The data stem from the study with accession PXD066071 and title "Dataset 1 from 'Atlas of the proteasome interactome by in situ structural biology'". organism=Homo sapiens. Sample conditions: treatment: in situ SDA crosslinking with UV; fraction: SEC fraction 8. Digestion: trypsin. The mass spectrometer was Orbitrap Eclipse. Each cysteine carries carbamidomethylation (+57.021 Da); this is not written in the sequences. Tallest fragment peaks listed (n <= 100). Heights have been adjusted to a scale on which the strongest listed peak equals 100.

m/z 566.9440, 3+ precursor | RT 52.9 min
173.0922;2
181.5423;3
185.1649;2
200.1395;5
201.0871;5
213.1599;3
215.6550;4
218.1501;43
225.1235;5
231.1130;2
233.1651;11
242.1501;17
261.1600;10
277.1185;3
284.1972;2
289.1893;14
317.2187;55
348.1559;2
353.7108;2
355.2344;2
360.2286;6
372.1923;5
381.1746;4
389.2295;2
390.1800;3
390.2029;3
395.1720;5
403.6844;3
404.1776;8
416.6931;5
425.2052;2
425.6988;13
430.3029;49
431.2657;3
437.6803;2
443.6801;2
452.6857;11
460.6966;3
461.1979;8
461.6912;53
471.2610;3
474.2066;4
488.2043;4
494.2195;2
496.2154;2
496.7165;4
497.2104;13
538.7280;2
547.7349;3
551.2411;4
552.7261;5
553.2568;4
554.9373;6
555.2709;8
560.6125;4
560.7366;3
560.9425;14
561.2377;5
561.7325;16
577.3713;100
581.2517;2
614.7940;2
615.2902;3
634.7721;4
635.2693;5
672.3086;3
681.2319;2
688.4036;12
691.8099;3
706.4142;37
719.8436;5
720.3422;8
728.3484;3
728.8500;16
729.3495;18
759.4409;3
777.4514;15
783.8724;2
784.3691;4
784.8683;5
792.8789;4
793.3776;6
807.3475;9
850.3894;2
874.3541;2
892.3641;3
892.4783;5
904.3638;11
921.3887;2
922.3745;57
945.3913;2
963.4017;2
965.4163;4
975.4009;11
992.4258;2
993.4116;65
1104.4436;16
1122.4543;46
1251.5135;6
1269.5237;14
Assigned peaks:
577.3713 y5
993.4116 b9
922.3745 b8
317.2187 y3
430.3029 y4
1122.4543 b10
218.1501 y2
706.4142 y6
242.1501 b2
1104.4436 b10-H2O
777.4514 y7
289.1893 y5++
1269.5237 b11
560.9425 precursor-H2O+++
688.4036 y6-H2O
233.1651 internal FI-CO
904.3638 b8-H2O
975.4009 b9-H2O
261.1600 internal FI
807.3475 b7
720.3422 y13-H2O++
360.2286 internal FIV
793.3776 y14++
1251.5135 b11-H2O
784.8683 y14-H2O++ 13C
200.1395 y2-H2O
892.4783 y8
201.0871 internal AE
372.1923 internal EFI-H2O
225.1235 b2-NH3
965.4163 a9
784.3691 y14-H2O++
215.6550 y4++
553.2568 a5
759.4409 y7-H2O
390.2029 internal EFI
213.1599 internal IV
277.1185 internal EF
431.2657 internal FIVA
355.2344 b3
185.1649 internal IV-CO
581.2517 b5
173.0922 internal AE-CO
348.1559 internal AEF
389.2295 y7++
494.2195 b4
353.7108 y6++
284.1972 internal IVA
Best hit: LQLDSPEDAEFIVAK with an aluminium ion in place of three protons (+23.958 Da); the site is not settled (90%)
Measured neutral mass: 1697.810 Da